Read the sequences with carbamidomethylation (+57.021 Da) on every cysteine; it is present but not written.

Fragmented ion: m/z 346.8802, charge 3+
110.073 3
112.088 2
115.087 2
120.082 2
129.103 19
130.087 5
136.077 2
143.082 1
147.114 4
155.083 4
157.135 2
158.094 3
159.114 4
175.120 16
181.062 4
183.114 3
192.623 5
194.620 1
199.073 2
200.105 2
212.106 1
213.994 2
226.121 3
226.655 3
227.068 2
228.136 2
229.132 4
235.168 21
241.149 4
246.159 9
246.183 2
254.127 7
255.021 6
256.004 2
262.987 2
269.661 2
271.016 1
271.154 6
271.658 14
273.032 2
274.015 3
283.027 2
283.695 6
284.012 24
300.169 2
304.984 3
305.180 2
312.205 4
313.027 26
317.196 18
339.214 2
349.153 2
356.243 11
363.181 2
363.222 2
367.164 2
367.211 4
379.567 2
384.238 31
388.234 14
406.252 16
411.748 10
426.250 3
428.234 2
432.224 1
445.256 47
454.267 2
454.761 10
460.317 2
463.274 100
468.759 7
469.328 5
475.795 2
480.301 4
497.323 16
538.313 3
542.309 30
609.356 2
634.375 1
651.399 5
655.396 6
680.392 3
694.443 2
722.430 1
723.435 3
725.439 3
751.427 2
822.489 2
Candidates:
#1 LNRLPGAAAR (confidence 0.99)
Modifications: none | Elemental formula: C44H79N17O12 | Precursor mass error: +9.0 ppm | Backbone bonds with an ion: 9 of 9 | Observed mass: 1037.619 Da
Fragment assignments:
m/z 175.120: y1
m/z 246.159: y2
m/z 317.196: y3
m/z 388.234: y4
m/z 194.620: y4^2
m/z 445.256: y5
m/z 542.309: y6
m/z 271.658: y6^2
m/z 655.396: y7
m/z 406.252: y8^2
m/z 463.274: y9^2
m/z 228.136: b2
m/z 384.238: b3
m/z 192.623: b3^2
m/z 497.323: b4
m/z 651.399: b6
m/z 722.430: b7
m/z 158.094: y1-NH3
m/z 229.132: y2-NH3
m/z 300.169: y3-NH3
m/z 454.761: y9-NH3^2
m/z 367.211: b3-NH3
m/z 480.301: b4-NH3
m/z 634.375: b6-NH3
m/z 356.243: a3
m/z 469.328: a4
m/z 694.443: a7
m/z 115.087: internal-AA-CO
m/z 143.082: internal-AA
m/z 155.083: internal-PG
m/z 200.105: internal-GAA
m/z 226.121: internal-PGA
m/z 271.154: internal-NR
m/z 112.088: immonium R-NH3

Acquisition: The sample originates from Homo sapiens. Enzyme: trypsin. Note that fragmentation was by HCD.